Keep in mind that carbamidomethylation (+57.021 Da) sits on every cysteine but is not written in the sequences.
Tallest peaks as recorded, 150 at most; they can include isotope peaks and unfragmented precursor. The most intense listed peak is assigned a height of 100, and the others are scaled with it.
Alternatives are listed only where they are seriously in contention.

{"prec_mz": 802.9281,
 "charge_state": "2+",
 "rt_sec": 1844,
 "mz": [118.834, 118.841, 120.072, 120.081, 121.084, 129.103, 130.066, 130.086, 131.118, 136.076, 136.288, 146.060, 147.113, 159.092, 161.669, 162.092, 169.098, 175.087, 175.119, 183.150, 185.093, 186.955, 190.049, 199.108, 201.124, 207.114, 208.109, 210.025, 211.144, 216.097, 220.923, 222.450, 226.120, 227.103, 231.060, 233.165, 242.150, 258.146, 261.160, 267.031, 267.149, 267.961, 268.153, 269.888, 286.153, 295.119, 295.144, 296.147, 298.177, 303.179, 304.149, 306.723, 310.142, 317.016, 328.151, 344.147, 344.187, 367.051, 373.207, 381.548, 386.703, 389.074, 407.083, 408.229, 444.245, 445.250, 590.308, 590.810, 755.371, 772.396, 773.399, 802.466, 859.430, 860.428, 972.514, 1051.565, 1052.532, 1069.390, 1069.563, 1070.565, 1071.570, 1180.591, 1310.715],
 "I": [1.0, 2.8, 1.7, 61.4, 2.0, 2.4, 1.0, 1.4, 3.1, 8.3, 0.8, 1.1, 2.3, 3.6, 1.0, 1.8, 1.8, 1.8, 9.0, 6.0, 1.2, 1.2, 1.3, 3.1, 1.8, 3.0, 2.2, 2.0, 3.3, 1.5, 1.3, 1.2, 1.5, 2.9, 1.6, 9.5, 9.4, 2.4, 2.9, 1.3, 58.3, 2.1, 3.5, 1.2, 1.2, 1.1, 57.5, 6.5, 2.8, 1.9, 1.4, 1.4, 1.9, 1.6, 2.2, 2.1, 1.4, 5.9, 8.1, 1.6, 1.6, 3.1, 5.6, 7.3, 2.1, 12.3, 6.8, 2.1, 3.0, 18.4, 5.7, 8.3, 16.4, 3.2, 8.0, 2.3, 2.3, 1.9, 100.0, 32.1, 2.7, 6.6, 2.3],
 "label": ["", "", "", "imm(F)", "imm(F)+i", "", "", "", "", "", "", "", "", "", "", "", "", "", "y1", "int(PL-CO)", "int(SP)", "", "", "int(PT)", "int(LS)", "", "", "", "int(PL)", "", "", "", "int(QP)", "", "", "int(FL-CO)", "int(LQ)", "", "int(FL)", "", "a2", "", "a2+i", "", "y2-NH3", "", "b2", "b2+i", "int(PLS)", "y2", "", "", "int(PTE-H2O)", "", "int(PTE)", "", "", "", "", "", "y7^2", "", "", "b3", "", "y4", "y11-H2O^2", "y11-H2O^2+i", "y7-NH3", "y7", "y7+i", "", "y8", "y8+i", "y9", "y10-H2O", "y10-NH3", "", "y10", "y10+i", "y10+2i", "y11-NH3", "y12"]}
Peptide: FFLQPLSPTEAAQR (prob. 99%)
Modifications: none; Calculated monoisotopic mass: 1603.8358 Da; Mass error: +3.6 ppm; Neutral mass: 1603.842 Da; Stretches of unproven order: P8-E10

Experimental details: Species: Glycine max. Recorded for this sample: strain: Williams 82; material: stem; genotype: GmIFS2-YFP transgenic; treatment: Sclerotinia sclerotiorum infection; extract: anti-GFP co-immunoprecipitation. Protein digestion was performed with trypsin. Instrument = Q Exactive.